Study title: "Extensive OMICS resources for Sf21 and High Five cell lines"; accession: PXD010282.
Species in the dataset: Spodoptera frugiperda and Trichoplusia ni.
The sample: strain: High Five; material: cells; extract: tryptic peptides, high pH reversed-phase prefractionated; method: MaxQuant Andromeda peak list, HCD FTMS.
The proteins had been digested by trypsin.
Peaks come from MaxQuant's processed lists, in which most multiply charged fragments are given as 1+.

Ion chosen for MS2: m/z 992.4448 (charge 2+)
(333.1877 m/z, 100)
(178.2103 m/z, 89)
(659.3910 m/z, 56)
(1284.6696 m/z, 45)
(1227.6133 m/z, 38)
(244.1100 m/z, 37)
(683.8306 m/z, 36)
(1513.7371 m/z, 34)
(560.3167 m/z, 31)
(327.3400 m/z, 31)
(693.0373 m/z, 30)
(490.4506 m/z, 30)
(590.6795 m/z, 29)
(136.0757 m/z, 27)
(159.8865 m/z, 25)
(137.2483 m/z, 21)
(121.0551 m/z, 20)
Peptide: GWYDNGGADM(ox)EIVNISAR [60%]
Precursor neutral mass: 1982.875 Da
Annotation: y3 at 333.1877, y5 at 560.3167, y6 at 659.3910, b2 at 244.1100, immonium Y at 136.0757